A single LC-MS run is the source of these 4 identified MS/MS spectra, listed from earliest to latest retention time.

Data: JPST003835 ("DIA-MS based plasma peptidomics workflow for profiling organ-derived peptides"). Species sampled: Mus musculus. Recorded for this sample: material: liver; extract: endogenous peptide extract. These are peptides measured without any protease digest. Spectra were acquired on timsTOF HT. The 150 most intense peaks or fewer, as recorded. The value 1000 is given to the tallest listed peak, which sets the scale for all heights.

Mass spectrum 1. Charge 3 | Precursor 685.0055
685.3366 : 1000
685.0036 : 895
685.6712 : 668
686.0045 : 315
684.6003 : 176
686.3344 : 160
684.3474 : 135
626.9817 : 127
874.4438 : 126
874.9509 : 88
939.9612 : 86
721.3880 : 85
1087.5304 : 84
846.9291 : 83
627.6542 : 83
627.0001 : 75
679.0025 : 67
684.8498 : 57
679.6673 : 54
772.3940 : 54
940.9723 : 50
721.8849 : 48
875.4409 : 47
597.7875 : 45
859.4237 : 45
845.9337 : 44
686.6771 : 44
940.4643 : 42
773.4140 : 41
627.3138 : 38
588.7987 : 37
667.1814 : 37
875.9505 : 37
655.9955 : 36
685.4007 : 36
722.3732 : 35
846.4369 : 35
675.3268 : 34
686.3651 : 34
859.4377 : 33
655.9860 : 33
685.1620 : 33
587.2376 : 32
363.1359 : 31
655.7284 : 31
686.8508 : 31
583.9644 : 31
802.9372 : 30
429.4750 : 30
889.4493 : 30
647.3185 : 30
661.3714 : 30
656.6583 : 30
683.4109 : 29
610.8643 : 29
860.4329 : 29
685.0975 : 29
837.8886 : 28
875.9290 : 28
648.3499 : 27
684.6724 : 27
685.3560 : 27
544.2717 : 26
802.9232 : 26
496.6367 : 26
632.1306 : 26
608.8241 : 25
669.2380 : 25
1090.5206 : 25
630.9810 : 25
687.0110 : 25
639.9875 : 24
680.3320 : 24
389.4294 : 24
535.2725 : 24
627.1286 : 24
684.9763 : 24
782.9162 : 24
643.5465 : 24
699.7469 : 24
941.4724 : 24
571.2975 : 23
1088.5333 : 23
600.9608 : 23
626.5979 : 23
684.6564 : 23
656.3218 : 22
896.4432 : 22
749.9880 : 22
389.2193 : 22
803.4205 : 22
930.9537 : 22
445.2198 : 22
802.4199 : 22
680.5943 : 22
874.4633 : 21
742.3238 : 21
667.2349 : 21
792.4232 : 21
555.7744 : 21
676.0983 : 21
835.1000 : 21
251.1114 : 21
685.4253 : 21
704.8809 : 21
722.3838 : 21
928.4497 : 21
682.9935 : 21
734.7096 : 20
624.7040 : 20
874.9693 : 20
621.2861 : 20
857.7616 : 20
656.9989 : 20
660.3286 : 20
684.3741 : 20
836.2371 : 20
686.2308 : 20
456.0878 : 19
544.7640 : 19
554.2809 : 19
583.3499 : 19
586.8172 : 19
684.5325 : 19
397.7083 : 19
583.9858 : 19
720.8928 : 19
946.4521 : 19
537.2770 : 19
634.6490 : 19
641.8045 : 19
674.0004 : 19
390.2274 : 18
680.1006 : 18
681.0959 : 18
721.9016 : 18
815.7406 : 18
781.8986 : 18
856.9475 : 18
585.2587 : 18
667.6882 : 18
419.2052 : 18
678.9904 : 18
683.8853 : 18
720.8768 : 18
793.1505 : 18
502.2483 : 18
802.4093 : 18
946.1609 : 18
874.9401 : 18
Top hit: SSMGSYPKKPMSSYLRFS
Certainty: 90%
Lower-ranked matches: n/a
Mods: none
Calculated mass: 2051.9809 Da
Backbone bonds with an ion: 9 of 17
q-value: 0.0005
Ions assigned:
* 363.1359 = b4
* 389.2193 = int. YPK
* 535.2725 = y9-H2O^2+
* 544.2717 = y9^2+
* 597.7875 = b11^2+
* 626.9817 = y16^3+
* 627.3138 = y16^3+ iso1
* 627.6542 = y16^3+ iso2
* 655.9955 = y17^3+
* 679.0025 = precursor-H2O^3+
* 685.0036 = precursor^3+
* 685.3366 = precursor^3+ iso1
* 720.8928 = y12^2+
* 772.3940 = y6
* 802.4199 = y13^2+
* 802.9232 = y13^2+ iso1
* 803.4205 = y13^2+ iso2
* 845.9337 = y14^2+
* 846.4369 = y14^2+ iso1
* 859.4377 = y7
* 874.4438 = y15^2+
* 874.9401 = y15^2+ iso1
* 874.9509 = y15^2+ iso1
* 930.9537 = y16-H2O^2+
* 939.9612 = y16^2+
* 940.4643 = y16^2+ iso1
* 940.9723 = y16^2+ iso2
* 941.4724 = y16^2+ iso3
* 1087.5304 = y9
* 1088.5333 = y9 iso1

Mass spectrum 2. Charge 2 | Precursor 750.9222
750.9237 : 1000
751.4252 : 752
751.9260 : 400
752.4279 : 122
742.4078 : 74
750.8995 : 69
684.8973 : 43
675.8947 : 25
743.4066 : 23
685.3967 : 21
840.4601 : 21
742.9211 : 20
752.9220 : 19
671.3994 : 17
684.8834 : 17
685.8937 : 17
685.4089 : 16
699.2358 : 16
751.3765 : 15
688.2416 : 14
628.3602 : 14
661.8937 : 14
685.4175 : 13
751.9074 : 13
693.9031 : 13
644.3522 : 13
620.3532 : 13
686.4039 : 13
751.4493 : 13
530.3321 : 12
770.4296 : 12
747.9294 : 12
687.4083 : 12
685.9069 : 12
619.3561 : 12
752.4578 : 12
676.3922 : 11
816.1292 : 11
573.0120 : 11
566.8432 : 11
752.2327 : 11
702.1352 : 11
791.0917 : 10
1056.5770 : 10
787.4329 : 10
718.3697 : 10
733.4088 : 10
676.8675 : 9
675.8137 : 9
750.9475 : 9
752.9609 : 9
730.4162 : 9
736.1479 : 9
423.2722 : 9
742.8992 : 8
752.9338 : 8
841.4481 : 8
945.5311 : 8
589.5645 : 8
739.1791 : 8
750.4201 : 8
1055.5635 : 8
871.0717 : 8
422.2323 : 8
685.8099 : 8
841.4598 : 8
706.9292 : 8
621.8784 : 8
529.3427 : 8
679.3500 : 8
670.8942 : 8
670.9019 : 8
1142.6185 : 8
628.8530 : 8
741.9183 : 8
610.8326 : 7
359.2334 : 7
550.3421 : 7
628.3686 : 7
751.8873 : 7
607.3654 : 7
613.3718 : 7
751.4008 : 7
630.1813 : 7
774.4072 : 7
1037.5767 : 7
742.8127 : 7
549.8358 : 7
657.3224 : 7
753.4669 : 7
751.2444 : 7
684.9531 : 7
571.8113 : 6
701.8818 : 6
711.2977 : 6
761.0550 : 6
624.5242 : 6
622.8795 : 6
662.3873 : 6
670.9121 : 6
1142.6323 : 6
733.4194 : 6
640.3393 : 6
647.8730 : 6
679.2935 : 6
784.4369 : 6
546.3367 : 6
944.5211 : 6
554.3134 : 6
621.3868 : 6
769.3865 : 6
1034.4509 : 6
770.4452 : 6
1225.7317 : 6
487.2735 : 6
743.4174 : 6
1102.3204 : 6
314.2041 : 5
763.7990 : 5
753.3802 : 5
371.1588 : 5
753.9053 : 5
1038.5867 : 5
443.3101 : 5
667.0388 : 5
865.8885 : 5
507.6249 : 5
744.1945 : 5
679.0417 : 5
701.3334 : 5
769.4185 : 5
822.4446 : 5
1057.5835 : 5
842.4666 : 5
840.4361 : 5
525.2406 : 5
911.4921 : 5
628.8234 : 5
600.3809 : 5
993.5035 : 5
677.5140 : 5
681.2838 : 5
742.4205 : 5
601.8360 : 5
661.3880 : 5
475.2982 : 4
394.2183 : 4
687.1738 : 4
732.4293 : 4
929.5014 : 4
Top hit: EEGARLLASKSLLN
Certainty: 90%
Lower-ranked matches: n/a
Mods: none
Calculated mass: 1499.8308 Da
Backbone bonds with an ion: 7 of 13
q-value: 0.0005
Ions assigned:
* 359.2334 = y3
* 525.2406 = b5-H2O
* 571.8113 = b11^2+
* 613.3718 = y12-NH3^2+
* 619.3561 = b12-H2O^2+
* 621.8784 = y12^2+
* 628.3602 = b12^2+
* 644.3522 = y6-NH3
* 661.3880 = y6
* 675.8947 = b13-H2O^2+
* 676.3922 = b13-H2O^2+ iso1
* 684.8973 = b13^2+
* 685.3967 = b13^2+ iso1
* 732.4293 = y7
* 741.9183 = precursor-H2O^2+
* 742.4078 = precursor-NH3^2+
* 742.4205 = precursor-H2O^2+ iso1
* 750.9237 = precursor^2+
* 769.4185 = b7
* 822.4446 = b8-H2O
* 840.4601 = b8
* 841.4598 = b8 iso1
* 842.4666 = b8 iso2
* 1037.5767 = b10-H2O
* 1038.5867 = b10-H2O iso1
* 1055.5635 = b10
* 1142.6185 = b11
* 1225.7317 = y12-NH3

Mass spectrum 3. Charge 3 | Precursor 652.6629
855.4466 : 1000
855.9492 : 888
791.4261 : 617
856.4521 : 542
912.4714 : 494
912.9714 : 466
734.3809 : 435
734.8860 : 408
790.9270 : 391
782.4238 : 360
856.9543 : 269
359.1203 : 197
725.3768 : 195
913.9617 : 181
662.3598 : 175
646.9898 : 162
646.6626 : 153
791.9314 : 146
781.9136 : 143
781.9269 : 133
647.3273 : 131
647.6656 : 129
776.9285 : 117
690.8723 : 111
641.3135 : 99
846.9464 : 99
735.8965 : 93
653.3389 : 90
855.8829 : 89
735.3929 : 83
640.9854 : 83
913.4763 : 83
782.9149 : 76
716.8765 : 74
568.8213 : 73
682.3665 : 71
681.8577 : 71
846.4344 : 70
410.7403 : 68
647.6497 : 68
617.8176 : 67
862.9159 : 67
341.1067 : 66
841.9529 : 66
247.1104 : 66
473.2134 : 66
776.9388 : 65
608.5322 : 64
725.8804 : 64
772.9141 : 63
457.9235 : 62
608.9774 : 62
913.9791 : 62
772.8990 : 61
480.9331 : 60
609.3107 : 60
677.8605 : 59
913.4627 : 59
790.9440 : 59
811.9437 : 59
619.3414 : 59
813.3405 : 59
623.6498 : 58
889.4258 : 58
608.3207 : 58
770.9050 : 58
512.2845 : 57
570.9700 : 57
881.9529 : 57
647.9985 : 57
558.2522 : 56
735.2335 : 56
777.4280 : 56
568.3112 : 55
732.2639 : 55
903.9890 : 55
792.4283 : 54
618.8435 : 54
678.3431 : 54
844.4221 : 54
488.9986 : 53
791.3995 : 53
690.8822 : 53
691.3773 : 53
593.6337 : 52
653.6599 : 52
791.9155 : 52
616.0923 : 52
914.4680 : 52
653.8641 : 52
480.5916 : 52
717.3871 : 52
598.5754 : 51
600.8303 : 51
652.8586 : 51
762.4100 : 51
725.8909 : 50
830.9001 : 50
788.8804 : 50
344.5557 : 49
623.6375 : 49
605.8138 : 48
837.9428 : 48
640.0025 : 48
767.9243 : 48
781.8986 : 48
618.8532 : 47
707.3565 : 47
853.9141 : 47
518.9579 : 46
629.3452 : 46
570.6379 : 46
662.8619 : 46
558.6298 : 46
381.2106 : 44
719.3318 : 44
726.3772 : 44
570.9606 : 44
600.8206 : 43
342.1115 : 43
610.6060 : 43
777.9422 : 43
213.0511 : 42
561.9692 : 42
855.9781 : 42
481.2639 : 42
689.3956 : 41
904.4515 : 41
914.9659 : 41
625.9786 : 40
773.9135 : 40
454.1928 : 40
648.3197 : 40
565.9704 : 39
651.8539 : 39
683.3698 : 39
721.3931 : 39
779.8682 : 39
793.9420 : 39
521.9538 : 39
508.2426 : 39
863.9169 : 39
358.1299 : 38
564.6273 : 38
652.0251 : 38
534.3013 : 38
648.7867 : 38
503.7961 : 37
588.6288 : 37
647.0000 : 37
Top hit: SKFGIRTPFTTSGSLENN
Certainty: 99%
Lower-ranked matches: n/a
Mods: none
Calculated mass: 1954.9749 Da
Backbone bonds with an ion: 8 of 17
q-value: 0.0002
Ions assigned:
* 358.1299 = y3-H2O
* 359.1203 = y3-NH3
* 558.2522 = y5-H2O
* 568.3112 = b10^2+
* 618.8435 = b11^2+
* 619.3414 = b11^2+ iso1
* 646.6626 = precursor-H2O^3+
* 647.0000 = precursor-H2O^3+ iso1
* 662.3598 = b12^2+
* 662.8619 = b12^2+ iso1
* 681.8577 = b13-H2O^2+
* 682.3665 = b13-NH3^2+
* 690.8723 = b13^2+
* 691.3773 = b13^2+ iso1
* 725.3768 = b14-H2O^2+
* 725.8804 = b14-H2O^2+ iso1
* 726.3772 = b14-H2O^2+ iso2
* 734.3809 = b14^2+
* 734.8860 = b14^2+ iso1
* 735.3929 = b14^2+ iso2
* 735.8965 = b14^2+ iso3
* 781.9136 = b15-H2O^2+
* 782.4238 = b15-NH3^2+
* 788.8804 = y15-NH3^2+
* 790.9270 = b15^2+
* 791.4261 = b15^2+ iso1
* 791.9314 = b15^2+ iso2
* 792.4283 = b15^2+ iso3
* 846.4344 = b16-H2O^2+
* 846.9464 = b16-NH3^2+
* 855.4466 = b16^2+
* 855.9492 = b16^2+ iso1
* 856.4521 = b16^2+ iso2
* 856.9543 = b16^2+ iso3
* 912.4714 = b17^2+
* 912.9714 = b17^2+ iso1
* 913.4763 = b17^2+ iso2
* 913.9791 = b17^2+ iso3

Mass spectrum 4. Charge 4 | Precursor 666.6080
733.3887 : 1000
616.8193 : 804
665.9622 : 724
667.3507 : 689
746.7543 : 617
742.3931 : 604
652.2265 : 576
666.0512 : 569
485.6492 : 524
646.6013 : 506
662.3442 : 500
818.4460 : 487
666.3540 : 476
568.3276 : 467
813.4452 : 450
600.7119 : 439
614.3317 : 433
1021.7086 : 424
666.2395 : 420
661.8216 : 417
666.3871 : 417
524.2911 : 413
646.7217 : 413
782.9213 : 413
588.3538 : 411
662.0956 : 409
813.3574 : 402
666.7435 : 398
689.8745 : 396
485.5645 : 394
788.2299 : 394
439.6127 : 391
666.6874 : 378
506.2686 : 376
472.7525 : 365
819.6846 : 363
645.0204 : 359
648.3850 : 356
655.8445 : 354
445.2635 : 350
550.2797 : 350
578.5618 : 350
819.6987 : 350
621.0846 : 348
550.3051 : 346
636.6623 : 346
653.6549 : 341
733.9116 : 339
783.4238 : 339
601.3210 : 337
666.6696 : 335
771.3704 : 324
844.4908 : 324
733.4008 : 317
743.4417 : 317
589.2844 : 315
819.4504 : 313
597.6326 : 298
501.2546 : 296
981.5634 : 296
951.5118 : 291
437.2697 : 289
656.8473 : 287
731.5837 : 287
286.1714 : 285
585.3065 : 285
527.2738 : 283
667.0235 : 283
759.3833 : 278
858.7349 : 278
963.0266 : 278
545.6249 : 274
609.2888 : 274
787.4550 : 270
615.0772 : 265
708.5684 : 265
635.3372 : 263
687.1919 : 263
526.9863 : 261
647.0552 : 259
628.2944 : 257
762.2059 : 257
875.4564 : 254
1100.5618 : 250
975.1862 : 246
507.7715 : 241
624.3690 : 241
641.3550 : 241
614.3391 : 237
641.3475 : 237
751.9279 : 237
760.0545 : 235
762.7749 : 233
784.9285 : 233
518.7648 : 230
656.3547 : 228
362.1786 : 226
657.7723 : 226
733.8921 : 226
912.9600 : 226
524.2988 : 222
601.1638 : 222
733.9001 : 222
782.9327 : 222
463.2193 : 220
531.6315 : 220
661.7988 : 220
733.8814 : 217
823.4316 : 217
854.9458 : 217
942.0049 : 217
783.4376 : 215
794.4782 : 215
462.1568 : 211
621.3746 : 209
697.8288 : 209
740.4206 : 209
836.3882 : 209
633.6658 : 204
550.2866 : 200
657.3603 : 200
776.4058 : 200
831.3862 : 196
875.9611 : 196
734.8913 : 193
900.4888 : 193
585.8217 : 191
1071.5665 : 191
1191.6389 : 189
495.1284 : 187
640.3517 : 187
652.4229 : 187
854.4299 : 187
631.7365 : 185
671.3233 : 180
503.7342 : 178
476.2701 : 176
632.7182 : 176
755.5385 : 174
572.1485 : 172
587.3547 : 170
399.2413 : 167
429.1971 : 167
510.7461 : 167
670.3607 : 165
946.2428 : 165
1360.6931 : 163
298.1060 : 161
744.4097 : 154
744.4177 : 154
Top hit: RTWGLQATNAVSPLKEQIM[Oxidation]AFASK
Certainty: 90%
Lower-ranked matches: n/a
Mods: oxidation on M19
Calculated mass: 2662.3901 Da
Backbone bonds with an ion: 10 of 23
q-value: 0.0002
Ions assigned:
* 501.2546 = b4
* 506.2686 = y5-NH3
* 550.2797 = b10^2+
* 614.3391 = b5
* 641.3475 = y11^2+
* 662.0956 = precursor-H2O^4+
* 662.3442 = precursor-NH3^4+
* 689.8745 = y12^2+
* 733.3887 = y13^2+
* 733.8921 = y13^2+ iso1
* 742.3931 = b6
* 782.9213 = y14^2+
* 783.4238 = y14^2+ iso1
* 813.4452 = b7
* 818.4460 = y15^2+
* 875.4564 = y16^2+
* 875.9611 = y16^2+ iso1